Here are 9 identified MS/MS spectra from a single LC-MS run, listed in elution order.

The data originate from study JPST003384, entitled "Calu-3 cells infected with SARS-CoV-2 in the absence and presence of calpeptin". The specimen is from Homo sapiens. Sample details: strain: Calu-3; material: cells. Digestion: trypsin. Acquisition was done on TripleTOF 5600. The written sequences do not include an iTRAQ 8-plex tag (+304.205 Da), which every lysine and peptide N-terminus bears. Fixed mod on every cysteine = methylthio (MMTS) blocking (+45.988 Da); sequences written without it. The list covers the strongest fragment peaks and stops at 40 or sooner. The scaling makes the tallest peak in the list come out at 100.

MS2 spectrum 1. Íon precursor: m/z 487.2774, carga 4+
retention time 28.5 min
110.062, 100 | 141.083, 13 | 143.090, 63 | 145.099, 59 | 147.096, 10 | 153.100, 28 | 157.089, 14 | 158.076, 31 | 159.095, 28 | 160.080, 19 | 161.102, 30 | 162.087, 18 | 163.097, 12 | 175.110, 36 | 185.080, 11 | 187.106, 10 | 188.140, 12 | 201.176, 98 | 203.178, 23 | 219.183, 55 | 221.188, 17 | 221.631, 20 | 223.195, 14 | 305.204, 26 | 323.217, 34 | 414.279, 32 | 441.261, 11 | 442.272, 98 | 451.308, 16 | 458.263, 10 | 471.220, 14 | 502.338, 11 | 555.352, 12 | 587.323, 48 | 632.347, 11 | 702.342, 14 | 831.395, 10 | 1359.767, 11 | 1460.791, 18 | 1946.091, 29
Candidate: HIQKEDVPSER [very high]
Calculated monoisotopic mass: 1945.0842 Da; Intensity explained: 25%; Source protein: Alpha-S1-casein (CSN1S1, P02662); Stretches of unproven order: V7-R11
Assigned peaks: y5+ (587.323), y6+ (702.342), y7+ (831.395), y8++ (632.347), b1+ (442.272), b2+ (555.352), b6+ (1359.767), y4-NH3+ (471.220), a1+ (414.279), prec+ (1946.091)

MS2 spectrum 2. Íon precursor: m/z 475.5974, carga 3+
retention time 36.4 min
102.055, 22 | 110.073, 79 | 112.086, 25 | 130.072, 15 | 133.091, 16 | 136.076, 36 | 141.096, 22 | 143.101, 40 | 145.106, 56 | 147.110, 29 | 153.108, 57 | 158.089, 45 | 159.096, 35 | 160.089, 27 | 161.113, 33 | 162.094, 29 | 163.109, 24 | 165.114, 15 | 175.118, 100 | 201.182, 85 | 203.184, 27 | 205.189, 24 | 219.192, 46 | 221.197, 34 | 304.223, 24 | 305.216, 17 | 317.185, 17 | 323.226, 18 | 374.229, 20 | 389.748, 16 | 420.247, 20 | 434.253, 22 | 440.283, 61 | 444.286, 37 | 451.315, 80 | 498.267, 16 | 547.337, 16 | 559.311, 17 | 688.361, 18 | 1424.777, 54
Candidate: RFEEELAAR [high]
Calculated monoisotopic mass: 1423.7726 Da; Intensity explained: 18%; Source protein: Nucleobindin-1 (NUCB1, Q02818); Stretches of unproven order: R1-E3, L6-A8
Assigned peaks: y1+ (175.118), y5+ (559.311), y6+ (688.361), b5++ (498.267), prec+ (1424.777), imm E (102.055), imm R-NH3 (112.086)

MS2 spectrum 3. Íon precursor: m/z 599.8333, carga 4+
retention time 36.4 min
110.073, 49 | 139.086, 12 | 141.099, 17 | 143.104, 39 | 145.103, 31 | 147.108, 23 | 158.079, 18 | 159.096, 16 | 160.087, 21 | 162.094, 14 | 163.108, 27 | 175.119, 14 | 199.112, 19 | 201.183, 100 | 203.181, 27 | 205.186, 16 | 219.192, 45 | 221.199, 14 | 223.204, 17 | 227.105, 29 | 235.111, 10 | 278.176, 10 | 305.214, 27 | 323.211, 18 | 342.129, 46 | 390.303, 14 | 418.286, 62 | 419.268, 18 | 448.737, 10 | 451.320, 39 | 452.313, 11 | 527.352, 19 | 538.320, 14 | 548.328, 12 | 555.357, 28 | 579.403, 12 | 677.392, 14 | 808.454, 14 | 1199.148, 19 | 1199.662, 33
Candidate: LHPEDFPEEDKK [high]
Calculated monoisotopic mass: 2395.3152 Da; Intensity explained: 28%; Source protein: NADH dehydrogenase [ubiquinone] 1 subunit C2 (NDUFC2, O95298); Stretches of unproven order: L1-H2, P3-E4, P7-K11
Assigned peaks: y1+ (451.320), y6++ (677.392), y8++ (808.454), b2+ (555.357), b2++ (278.176), b5++ (448.737), a1+ (390.303), a2+ (527.352), int. PED (342.129), imm H (110.073), tag ion (305.214)

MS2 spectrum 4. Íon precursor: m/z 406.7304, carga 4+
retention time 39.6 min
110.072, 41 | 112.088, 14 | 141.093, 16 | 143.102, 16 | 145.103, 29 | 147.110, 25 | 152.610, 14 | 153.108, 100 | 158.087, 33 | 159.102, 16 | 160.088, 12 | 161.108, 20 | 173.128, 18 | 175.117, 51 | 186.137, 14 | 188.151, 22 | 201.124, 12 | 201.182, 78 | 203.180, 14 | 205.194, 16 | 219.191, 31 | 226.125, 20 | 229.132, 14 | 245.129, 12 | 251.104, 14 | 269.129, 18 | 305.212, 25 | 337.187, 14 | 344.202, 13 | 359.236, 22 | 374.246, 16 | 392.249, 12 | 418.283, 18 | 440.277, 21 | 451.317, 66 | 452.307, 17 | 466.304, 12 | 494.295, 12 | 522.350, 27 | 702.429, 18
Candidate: SGGMERPFVLAR [high]
Calculated monoisotopic mass: 1622.8870 Da; Intensity explained: 18%; Source protein: Neutral alpha-glucosidase AB (GANAB, Q14697); Stretches of unproven order: G2-M4, E5-R6, P7-V9, L10-A11
Assigned peaks: y1+ (175.117), y3+ (359.236), y6+ (702.429), y8++ (494.295), b1+ (392.249), y2-NH3+ (229.132), imm R-NH3 (112.088), tag ion (305.212)

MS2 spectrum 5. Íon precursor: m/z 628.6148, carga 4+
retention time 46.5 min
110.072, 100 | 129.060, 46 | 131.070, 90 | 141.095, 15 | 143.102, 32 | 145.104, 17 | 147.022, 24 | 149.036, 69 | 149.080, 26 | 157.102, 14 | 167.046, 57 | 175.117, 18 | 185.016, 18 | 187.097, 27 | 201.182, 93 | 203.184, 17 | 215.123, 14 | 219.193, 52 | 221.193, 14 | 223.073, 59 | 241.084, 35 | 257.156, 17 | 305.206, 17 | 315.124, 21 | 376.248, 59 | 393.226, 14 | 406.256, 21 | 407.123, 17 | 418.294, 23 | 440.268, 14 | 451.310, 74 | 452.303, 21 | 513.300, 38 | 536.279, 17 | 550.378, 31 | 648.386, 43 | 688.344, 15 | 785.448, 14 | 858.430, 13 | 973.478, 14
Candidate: TLEHLQLSHDQLLEVK [high]
Calculated monoisotopic mass: 2510.4318 Da; Intensity explained: 24%; Source protein: Hexokinase-2 (HK2, P52789); Stretches of unproven order: L2-E3, L5-Q11, L12-E14
Assigned peaks: y1+ (451.310), y2+ (550.378), b1+ (406.256), b3+ (648.386), b4+ (785.448), b4++ (393.226), b11+++ (536.279), imm H (110.072)

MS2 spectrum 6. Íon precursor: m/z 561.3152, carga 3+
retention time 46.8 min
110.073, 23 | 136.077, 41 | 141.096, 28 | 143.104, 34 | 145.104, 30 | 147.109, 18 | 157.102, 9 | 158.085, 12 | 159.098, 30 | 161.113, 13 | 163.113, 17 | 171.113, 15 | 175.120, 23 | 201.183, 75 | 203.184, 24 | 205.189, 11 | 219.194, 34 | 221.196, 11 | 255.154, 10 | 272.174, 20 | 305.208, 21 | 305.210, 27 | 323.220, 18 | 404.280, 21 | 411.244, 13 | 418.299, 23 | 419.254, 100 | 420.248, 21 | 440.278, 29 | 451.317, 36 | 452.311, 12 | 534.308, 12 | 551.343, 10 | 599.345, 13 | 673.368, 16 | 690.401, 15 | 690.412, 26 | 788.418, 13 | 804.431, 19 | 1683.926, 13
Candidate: NPTFLDYVRPR [high]
Calculated monoisotopic mass: 1680.9254 Da; Intensity explained: 30%; Source protein: Sterol O-acyltransferase 1 (SOAT1, P35610); Stretches of unproven order: P2-D6, Y7-R9
Assigned peaks: y1+ (175.120), y2+ (272.174), y5+ (690.401), b1+ (419.254), y3-NH3+ (411.244), y5-NH3+ (673.368), y6-NH3+ (788.418), b3-H2O+ (599.345), imm Y (136.077), tag ion (305.210)

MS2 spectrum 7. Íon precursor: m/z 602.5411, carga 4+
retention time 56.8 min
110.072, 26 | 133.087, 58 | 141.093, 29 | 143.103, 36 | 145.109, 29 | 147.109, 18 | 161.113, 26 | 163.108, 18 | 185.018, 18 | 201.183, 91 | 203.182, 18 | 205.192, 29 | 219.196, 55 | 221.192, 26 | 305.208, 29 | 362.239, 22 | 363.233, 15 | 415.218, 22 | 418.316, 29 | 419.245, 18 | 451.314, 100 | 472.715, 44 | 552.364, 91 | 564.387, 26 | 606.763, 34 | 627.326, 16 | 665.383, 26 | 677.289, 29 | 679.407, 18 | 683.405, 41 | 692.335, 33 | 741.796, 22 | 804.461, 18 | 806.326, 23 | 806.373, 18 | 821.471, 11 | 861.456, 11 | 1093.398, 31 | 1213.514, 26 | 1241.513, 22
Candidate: EEEHDCFLEEIMTK [very high]
Calculated monoisotopic mass: 2406.1367 Da; Intensity explained: 31%; Source protein: Inosine-5'-monophosphate dehydrogenase 2 (IMPDH2, P12268); Stretches of unproven order: E1-E3, H4-D5, C6-L8
Assigned peaks: y1+ (451.314), y2+ (552.364), y3+ (683.405), b3+ (692.335), b5++ (472.715), b8++ (677.289), b10++ (806.326), imm H (110.072)

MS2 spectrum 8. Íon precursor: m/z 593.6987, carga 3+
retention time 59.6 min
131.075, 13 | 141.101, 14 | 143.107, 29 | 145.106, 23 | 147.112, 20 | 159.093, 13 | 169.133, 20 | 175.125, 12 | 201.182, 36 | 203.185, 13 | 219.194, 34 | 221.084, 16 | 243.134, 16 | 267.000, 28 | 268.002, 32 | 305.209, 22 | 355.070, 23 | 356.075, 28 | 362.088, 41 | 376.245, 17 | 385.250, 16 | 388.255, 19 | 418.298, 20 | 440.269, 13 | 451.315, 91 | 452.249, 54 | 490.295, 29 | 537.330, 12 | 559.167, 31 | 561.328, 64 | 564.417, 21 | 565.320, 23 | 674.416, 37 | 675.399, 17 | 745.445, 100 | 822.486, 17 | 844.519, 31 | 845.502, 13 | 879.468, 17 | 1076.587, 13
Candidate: NAAIAVLEELK [very high]
Calculated monoisotopic mass: 1778.0763 Da; Intensity explained: 36%; Source protein: Double-stranded RNA-binding protein Staufen homolog 1 (STAU1, O95793); Stretches of unproven order: N1-A2, E8-L10
Assigned peaks: y1+ (451.315), y4+ (822.486), b2+ (490.295), b3+ (561.328), b4+ (674.416), b5+ (745.445), b6+ (844.519), tag ion (305.209)

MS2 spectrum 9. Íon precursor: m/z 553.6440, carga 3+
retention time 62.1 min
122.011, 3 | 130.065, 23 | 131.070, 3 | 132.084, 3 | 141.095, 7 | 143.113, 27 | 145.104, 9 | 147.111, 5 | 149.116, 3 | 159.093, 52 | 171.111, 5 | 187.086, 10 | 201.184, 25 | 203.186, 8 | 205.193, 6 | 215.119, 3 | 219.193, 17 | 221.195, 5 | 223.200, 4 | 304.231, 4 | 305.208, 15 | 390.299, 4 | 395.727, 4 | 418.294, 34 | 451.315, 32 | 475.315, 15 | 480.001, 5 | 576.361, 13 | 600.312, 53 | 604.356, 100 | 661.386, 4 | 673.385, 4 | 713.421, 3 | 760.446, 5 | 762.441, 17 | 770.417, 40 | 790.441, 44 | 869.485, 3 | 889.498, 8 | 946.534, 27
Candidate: LGEWVGLCK [very high]
Calculated monoisotopic mass: 1657.9145 Da; Intensity explained: 67%; Source protein: Small ribosomal subunit protein eS12 (RPS12, P25398); Stretches of unproven order: G6-L7
Assigned peaks: y1+ (451.315), y2+ (600.312), y4+ (770.417), y5+ (869.485), b1+ (418.294), b2+ (475.315), b3+ (604.356), b4+ (790.441), b5+ (889.498), a1+ (390.299), a3+ (576.361), a4+ (762.441), int. GL (171.111), imm W (159.093), tag ion (305.208)